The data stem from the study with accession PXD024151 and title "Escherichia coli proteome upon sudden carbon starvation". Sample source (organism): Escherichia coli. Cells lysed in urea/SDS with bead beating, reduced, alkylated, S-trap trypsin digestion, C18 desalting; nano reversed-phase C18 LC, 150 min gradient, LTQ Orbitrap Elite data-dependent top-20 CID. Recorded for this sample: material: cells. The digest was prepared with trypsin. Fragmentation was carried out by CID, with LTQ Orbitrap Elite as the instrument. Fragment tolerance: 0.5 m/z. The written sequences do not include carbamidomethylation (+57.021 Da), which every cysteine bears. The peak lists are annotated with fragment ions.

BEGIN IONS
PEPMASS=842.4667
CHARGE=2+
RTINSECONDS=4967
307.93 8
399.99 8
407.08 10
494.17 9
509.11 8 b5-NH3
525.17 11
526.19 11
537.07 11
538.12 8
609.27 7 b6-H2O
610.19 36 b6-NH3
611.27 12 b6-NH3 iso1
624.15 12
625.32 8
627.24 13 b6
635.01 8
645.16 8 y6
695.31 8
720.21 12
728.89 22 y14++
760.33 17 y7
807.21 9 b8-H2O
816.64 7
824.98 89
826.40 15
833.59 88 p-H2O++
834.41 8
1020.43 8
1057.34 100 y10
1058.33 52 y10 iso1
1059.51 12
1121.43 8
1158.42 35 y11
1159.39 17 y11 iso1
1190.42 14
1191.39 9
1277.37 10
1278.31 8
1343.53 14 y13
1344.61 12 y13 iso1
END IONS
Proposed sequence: QVIGQTPTVDNSALIK (very likely)
Modifications: none; Elemental formula: C73H126N20O25; Monoisotopic mass: 1682.9203 Da; Precursor error: -0.9 ppm; Protein: Flagellar assembly protein FliH (fliH, P31068); Order not fixed by the main ion series: Q1-V2, G4-Q5, P7-V9, N11-K16